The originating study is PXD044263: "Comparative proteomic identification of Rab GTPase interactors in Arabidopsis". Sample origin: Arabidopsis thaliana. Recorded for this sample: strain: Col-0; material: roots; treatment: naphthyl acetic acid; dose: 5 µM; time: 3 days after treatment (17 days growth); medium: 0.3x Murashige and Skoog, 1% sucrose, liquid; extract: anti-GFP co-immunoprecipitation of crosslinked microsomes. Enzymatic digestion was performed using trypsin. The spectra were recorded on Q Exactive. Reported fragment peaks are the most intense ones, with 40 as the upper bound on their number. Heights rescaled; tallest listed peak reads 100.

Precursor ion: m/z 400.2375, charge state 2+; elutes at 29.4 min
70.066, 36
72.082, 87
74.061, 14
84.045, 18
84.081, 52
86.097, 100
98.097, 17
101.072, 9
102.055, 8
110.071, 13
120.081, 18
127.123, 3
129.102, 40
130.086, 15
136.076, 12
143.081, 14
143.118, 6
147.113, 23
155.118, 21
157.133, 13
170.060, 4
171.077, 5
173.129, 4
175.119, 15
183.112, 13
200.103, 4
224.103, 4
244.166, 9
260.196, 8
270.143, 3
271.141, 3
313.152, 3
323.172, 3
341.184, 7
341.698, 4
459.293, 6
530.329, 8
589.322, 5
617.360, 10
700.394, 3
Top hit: (+26)-VGSAAQLK
How sure: 90%
Next best: n/a
Mods: an acetaldehyde adduct on the N-terminus
Calculated monoisotopic mass: 798.4600 Da
Error: +0.6 ppm
Share of listed intensity explained: 72%
Measured neutral mass: 798.460 Da
Order taken from the database: V1-G2, A5-Q6
Annotation:
m/z 72.082: imm(V)
m/z 84.045: imm(Q-17)
m/z 84.081: imm(K-17)
m/z 86.097: imm(L/I)
m/z 98.097: a1
m/z 101.072: imm(Q)
m/z 129.102: y1-18
m/z 130.086: y1-17
m/z 143.081: internal AA
m/z 147.113: y1
m/z 155.118: a2
m/z 183.112: b2
m/z 200.103: internal AQ
m/z 260.196: y2
m/z 270.143: b3
m/z 271.141: internal AAQ
m/z 323.172: b4-18
m/z 341.184: b4
m/z 459.293: y4
m/z 530.329: y5
m/z 617.360: y6